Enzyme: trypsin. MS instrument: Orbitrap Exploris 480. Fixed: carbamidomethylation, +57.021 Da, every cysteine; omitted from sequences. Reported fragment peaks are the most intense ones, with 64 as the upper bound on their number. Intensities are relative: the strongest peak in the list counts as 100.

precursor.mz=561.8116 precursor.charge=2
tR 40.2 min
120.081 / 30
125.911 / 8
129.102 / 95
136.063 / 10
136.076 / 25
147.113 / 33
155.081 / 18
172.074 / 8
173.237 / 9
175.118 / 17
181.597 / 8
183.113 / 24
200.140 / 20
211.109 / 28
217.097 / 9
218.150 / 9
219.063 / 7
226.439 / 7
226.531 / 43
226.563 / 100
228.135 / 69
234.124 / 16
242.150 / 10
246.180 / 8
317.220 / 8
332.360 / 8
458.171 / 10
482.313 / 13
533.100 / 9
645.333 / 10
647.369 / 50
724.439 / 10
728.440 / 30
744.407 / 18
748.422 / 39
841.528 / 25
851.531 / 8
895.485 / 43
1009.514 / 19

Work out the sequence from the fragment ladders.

Precursor record: m/z 561.8116 | charge 2+ | neutral mass 1121.609 Da.

Beginning at water plus a proton (19.018), read the y ions from the C-terminus:
y1 147.113: +128.095 = K
y2 218.150: +71.037 = A
y3 317.220: +99.070 = V
y? 647.369: +330.149 = an unread stretch
y? 748.422: +101.053 = T
y? 895.485: +147.063 = F
y? 1009.514: +114.029 = N
From the last y ion up to MH+: 113.10 = L/I

Combined: LNFT<330.149>VAK. These steps give only the mass of each gap. Leu and Ile weigh the same, so both are written L.

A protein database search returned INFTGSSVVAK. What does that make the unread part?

GSSV weighs 330.154, for the gap of 330.149.
Calculated mass 1121.608 Da; observed 1121.609 Da.

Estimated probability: 99%
Assigned peaks: [(120.08, "imm(F)"), (129.10, "y1-H2O"), (147.11, "y1"), (200.14, "a2"), (211.11, "b2-NH3"), (218.15, "y2"), (228.14, "b2"), (317.22, "y3"), (647.37, "y7"), (748.42, "y8"), (895.49, "y9"), (1009.51, "y10")]